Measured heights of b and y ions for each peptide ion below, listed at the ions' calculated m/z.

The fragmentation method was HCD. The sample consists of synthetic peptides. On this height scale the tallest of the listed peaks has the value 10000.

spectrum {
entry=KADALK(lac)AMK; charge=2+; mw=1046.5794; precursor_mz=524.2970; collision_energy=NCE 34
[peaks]
(147.113, 2566) y1
(200.139, 873) b2
(278.153, 1566) y2
(315.166, 820) b3
(349.190, 2317) y3
(350.205, 413) b6^2+
(367.217, 511) y6^2+
(385.724, 221) b7^2+
(386.203, 369) b4
(499.287, 791) b5
(549.307, 2231) y4
(662.391, 1272) y5
(699.404, 808) b6
(733.428, 10000) y6
(770.441, 2230) b7
(848.455, 6646) y7
(901.481, 946) b8
(919.492, 9097) y8
}

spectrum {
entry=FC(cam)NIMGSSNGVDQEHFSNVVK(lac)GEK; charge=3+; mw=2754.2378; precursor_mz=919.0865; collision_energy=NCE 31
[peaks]
(147.113, 6875) y1
(267.150, 584) y4^2+
(276.155, 1661) y2
(333.177, 10000) y3
(366.219, 291) y6^2+
(533.293, 7427) y4
(608.820, 271) y10^2+
(632.361, 4548) y5
(673.341, 178) y11^2+
(723.295, 626) b6
(737.370, 1326) y12^2+
(794.884, 1906) y13^2+
(838.843, 184) b15^2+
(845.473, 643) y7
(872.929, 1523) y15^2+
(897.359, 464) b8
(929.950, 2352) y16^2+
(932.505, 2983) y8
(955.893, 33) b17^2+
(973.466, 3616) y17^2+
(1011.402, 101) b9
(1016.982, 3679) y18^2+
(1045.493, 8154) y19^2+
(1068.424, 1897) b10
(1079.573, 2944) y9
(1111.013, 8135) y20^2+
(1111.983, 65) b20^2+
(1167.555, 2830) y21^2+
(1216.632, 2805) y10
(1224.577, 907) y22^2+
(1345.675, 1124) y11
(1473.733, 1287) y12
(1588.760, 2795) y13
(1744.850, 148) y15
(1858.893, 254) y16
(1945.925, 89) y17
}

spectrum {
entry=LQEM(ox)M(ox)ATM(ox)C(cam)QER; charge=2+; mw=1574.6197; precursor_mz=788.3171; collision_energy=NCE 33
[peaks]
(175.119, 6489) y1
(242.150, 10000) b2
(304.162, 2710) y2
(371.193, 2747) b3
(432.220, 2656) y3
(739.286, 1420) y5
}

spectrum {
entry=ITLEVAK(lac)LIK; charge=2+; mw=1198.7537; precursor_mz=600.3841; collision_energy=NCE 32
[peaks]
(147.113, 4675) y1
(215.139, 10000) b2
(260.197, 559) y2
(328.223, 694) b3
(373.281, 1480) y3
(457.266, 1149) b4
(493.318, 1080) y8^2+
(556.334, 121) b5
(573.397, 847) y4
(627.371, 67) b6
(644.434, 4585) y5
(743.503, 7522) y6
(827.487, 243) b7
(872.545, 8134) y7
(985.629, 8090) y8
(1086.677, 2578) y9
}

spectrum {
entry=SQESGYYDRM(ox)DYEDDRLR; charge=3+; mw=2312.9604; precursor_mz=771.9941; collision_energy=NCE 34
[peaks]
(175.119, 10000) y1
(216.098, 7461) b2
(222.656, 3459) y3^2+
(280.169, 6040) y4^2+
(288.203, 2114) y2
(337.683, 744) y5^2+
(345.140, 1903) b3
(432.173, 526) b4
(444.304, 1442) y3
(483.736, 8296) y7^2+
(559.331, 3003) y4
(692.817, 761) y10^2+
(966.464, 1772) y7
(1049.942, 608) y16^2+
(1070.432, 721) b17^2+
(1348.511, 1305) b11
}

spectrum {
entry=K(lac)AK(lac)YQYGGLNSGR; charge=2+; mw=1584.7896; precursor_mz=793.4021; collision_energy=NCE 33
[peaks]
(175.119, 1055) y1
(232.140, 592) y2
(272.160, 2585) b2
(319.172, 609) y3
(433.215, 1461) y4
(472.277, 9487) b3
(492.245, 1361) b7^2+
(546.299, 1461) y5
(603.321, 1150) y6
(635.340, 603) b4
(660.342, 6182) y7
(823.406, 6650) y8
(951.464, 6362) y9
(1114.528, 10000) y10
(1314.644, 5347) y11
(1385.681, 2610) y12
}

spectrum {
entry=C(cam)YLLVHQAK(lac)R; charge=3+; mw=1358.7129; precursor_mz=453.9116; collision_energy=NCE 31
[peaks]
(175.119, 10000) y1
(356.198, 4756) y5^2+
(375.235, 516) y2
(393.702, 215) b6^2+
(405.733, 1213) y6^2+
(437.185, 3032) b3
(446.272, 1372) y3
(462.275, 2793) y7^2+
(493.250, 177) b8^2+
(518.817, 3311) y8^2+
(574.331, 3394) y4
(600.348, 151) y9^2+
(711.390, 1495) y5
(810.458, 1506) y6
(923.542, 512) y7
}